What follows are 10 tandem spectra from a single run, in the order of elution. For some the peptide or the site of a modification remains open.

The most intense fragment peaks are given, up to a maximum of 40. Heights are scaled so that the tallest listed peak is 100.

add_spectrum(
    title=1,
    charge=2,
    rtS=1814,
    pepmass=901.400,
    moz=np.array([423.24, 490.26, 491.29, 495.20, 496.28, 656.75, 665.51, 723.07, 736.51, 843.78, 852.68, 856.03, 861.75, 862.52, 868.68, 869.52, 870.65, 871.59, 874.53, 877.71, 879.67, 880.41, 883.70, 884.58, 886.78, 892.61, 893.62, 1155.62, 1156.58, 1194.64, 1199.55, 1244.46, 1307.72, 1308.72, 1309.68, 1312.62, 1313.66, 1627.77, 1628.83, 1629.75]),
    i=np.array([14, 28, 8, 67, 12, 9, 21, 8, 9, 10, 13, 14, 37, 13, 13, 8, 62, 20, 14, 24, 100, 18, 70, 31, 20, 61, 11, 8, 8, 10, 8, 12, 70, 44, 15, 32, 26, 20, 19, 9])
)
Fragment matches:
490.26	y3
1194.64	y11
1307.72	y12
723.07	y13 2+
1629.75	y15
495.20	b5
665.51	b7
1312.62	b14
1627.77	b16
1155.62	a13
892.61	precursor-H2O 2+
491.29	y3 isotope
496.28	b5 isotope
1308.72	y12 isotope
1313.66	b14 isotope
1628.83	b16 isotope
Likeliest peptide: ATNADIGSGSSSIEWER plus a sodium ion in place of a proton (+21.982 Da), site not determined
Probability: 40%

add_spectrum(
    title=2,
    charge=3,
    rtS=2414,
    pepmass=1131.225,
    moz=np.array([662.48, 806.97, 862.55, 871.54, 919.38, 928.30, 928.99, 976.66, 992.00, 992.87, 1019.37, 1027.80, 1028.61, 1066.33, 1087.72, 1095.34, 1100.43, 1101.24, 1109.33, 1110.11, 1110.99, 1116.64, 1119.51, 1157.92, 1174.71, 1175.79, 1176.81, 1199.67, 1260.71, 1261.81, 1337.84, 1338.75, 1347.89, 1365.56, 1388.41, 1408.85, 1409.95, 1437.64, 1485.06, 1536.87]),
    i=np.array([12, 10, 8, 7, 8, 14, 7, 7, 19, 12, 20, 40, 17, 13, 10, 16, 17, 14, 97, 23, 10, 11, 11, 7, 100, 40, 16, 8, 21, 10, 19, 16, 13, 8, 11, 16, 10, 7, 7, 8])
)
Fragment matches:
662.48	y6
862.55	y8
976.66	y10
1174.71	y12
1337.84	y13
1408.85	y14
1536.87	y15
1260.71	b11
1347.89	b12
806.97	b14 2+
1027.80	b18 2+
1109.33	b19 2+
1365.56	b25 2+
1437.64	b27 2+
1199.67	b21-H2O 2+
1175.79	y12 isotope
1261.81	b11 isotope
1338.75	y13 isotope
1409.95	y14 isotope
Likeliest peptide: LQMSRPTVFAESHQQN[+0.9840]QAYPTGGTVGSPFVR
Probability: 35%
Alternative assignments: LQMSRPTVFAESHQQNQAYPTGGTVGSPFVR as its M+1 isotope 25%; LQMSRPTVFAESHQQ[+0.9840]NQAYPTGGTVGSPFVR 20%; LQMSRPTVFAESHQ[+0.9840]QNQAYPTGGTVGSPFVR 10%

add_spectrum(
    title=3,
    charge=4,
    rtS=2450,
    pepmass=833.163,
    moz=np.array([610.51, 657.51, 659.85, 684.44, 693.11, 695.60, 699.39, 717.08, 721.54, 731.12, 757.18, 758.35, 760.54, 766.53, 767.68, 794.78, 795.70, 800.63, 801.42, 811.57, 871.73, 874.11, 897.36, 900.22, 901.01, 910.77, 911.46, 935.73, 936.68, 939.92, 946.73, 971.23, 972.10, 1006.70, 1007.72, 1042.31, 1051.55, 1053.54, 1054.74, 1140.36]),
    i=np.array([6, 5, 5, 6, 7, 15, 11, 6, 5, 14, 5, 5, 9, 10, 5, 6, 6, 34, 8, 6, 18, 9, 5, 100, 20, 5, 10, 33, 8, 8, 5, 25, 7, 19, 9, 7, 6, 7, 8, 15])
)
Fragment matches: no assignments
Likeliest peptide: no peptide assigned

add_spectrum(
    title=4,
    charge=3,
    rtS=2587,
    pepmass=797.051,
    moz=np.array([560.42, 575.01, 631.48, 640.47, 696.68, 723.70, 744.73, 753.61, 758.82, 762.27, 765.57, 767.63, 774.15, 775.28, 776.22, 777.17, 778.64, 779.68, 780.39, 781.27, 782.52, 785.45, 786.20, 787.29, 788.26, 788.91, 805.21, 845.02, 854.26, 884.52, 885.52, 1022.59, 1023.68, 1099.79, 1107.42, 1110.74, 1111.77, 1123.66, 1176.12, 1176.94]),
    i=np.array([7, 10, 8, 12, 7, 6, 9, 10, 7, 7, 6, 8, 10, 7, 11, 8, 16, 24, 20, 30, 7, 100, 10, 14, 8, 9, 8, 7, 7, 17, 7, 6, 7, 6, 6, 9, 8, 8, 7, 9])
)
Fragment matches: no assignments
Likeliest peptide: no peptide assigned

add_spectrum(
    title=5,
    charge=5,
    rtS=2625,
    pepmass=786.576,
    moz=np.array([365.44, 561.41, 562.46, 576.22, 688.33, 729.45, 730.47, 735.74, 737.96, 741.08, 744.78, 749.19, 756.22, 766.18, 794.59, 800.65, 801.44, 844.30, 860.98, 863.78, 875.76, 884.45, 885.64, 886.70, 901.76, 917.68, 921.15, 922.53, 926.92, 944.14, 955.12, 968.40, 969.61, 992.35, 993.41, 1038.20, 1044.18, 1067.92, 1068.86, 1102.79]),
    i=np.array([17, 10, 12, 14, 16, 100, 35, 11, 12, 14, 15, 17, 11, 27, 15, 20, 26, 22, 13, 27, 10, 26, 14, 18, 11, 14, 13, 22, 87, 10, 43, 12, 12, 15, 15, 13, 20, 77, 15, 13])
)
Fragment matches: no assignments
Likeliest peptide: unknown

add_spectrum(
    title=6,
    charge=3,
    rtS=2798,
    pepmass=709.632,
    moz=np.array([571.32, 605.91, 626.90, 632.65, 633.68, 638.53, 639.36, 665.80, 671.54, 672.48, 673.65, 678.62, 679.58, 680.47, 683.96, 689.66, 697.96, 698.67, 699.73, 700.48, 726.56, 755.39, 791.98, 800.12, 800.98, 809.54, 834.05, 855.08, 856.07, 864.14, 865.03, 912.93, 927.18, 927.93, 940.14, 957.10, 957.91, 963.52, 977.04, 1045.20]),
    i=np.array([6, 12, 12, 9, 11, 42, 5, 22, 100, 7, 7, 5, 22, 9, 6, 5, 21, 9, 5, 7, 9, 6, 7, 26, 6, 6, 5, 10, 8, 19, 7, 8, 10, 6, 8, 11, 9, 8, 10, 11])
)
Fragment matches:
571.32	y4
755.39	y6
697.96	y11 2+
726.56	y12 2+
800.12	y13 2+
864.14	y14 2+
957.10	y15 2+
638.53	y15 3+
671.54	y16 3+
977.04	b16 2+
Likeliest peptide: DVWQFGEQPSC[+57.0215]ALC[+57.0215]HVR and a calcium ion in place of two protons (+37.947 Da), position not fixed by the fragments
Probability: 90%

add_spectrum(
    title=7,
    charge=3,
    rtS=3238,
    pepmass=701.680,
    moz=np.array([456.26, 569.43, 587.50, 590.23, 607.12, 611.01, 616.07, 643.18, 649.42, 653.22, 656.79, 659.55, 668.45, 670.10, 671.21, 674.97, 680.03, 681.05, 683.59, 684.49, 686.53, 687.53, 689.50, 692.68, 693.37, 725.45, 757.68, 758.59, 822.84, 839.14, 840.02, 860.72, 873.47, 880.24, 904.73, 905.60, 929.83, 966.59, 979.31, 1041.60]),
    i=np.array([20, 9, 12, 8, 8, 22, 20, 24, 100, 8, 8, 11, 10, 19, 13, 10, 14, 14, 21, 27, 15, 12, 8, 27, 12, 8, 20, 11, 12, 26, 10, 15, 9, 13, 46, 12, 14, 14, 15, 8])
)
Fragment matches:
966.59	y9
757.68	y14 2+
839.14	y15 2+
904.73	y16 2+
649.42	y17 3+
590.23	b5
456.26	b8 2+
569.43	b10 2+
880.24	b16 2+
929.83	b17 2+
979.31	b18 2+
Likeliest peptide: TGHMYPADILPLNPEAVVK with a calcium ion in place of two protons (+37.947 Da); the site is not settled
Probability: 90%

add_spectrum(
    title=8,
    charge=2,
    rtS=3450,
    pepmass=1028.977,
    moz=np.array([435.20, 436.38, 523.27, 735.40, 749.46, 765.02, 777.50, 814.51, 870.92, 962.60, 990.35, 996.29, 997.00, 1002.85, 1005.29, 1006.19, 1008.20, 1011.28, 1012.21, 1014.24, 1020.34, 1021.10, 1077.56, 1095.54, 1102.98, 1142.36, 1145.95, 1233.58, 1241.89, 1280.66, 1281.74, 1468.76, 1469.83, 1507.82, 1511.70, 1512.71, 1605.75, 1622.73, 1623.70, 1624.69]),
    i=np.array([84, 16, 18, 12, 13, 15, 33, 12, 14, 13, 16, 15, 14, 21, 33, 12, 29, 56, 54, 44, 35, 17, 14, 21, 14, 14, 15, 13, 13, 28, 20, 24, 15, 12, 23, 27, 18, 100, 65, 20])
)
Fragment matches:
435.20	y3
735.40	y6
1095.54	y9
1280.66	y11
765.02	y13 2+
814.51	y14 2+
870.92	y15 2+
777.50	b7
962.60	b9
1507.82	b14
1622.73	b15
1077.56	y9-H2O
1511.70	y13-NH3
1605.75	b15-NH3
749.46	a7
1020.34	precursor-H2O 2+
436.38	y3 isotope
1281.74	y11 isotope
1623.70	b15 isotope
Likeliest peptide: ANMLVPEANSSWQGDFIR with a sodium ion in place of a proton (+21.982 Da); the site is not settled
Probability: 90%

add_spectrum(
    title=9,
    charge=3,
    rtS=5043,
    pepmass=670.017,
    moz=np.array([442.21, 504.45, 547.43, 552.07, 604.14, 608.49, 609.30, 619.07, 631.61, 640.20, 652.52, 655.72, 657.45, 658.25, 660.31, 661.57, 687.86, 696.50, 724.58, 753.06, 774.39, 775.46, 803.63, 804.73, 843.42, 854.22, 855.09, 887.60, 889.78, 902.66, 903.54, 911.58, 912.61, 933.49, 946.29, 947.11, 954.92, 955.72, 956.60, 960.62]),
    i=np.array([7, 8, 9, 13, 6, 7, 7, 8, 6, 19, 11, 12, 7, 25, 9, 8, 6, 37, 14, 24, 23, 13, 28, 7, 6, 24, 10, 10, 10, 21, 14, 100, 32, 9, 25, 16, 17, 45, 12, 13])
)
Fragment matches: no assignments
Likeliest peptide: unidentified

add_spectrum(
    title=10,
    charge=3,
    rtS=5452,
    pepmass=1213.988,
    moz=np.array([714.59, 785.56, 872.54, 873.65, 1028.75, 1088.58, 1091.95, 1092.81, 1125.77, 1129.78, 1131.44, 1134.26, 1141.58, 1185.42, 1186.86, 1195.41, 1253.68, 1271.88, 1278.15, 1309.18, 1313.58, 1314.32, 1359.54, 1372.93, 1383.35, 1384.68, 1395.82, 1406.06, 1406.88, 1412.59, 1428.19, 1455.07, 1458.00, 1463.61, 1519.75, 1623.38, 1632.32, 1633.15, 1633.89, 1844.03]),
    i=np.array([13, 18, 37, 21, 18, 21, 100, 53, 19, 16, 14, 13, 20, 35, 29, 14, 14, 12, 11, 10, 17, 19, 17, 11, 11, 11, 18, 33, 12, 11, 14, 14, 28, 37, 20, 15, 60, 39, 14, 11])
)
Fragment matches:
714.59	y6
785.56	y7
872.54	y8
1028.75	y10
1129.78	y11
1186.86	y12
1372.93	y13
1091.95	y20 2+
1185.42	y22 2+
1278.15	y23 2+
1406.06	y26 2+
1131.44	y31 3+
1271.88	b11
1458.00	b13
1384.68	b25 2+
1428.19	b26 2+
1253.68	b11-H2O
1455.07	b27-H2O 2+
1519.75	y28 2+ or y14
Likeliest peptide: TFQPELLGQAWSVPN[+0.9840]KPLLFWGTGVSAVQQALR
Probability: 70%

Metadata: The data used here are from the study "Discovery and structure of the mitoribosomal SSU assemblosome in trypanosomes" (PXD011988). Sampled organism(s): Trypanosoma brucei brucei TREU927. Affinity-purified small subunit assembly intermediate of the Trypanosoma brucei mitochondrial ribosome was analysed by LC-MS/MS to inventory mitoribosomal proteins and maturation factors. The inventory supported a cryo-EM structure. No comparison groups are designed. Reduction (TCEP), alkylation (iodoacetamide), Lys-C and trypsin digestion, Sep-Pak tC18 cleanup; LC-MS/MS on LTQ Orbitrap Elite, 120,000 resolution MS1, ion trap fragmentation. Conditions of this sample: strain: TREU927; material: affinity-purified mitoribosomal small subunit assembly intermediate. The proteins were cleaved with trypsin. Source instrument: LTQ Orbitrap Elite. Expect fragment mass errors of up to 0.5 m/z.